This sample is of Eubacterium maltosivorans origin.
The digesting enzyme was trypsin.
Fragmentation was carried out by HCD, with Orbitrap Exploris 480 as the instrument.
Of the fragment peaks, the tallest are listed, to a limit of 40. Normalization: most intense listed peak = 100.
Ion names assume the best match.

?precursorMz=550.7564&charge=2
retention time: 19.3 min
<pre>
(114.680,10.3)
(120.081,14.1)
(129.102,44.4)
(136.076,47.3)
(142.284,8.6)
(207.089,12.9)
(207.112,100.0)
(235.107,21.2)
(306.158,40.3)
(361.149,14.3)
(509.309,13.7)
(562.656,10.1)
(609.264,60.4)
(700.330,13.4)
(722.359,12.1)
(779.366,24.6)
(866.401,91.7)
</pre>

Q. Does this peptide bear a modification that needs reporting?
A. None.

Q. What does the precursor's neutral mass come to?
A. 1099.498 Da, which is the difference m/z − 1.00728 multiplied by 2.

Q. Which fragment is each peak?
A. y2 +MR (306.158), y5 +STD (609.264), y7 +GI (779.366), y8 +S (866.401), b2 +SF (235.107), b4-H2O (361.149), a2 (207.112), imm F (120.081)

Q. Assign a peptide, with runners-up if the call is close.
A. SFSGISTDMR
How sure: 99%

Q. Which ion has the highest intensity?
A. The signal at m/z 207.112 corresponds to a2, namely the first 2 residues (SF), charge 1+, minus CO.

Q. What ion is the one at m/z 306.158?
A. It is y2 at m/z 306.158: the last 2 residues (MR), charge 1+.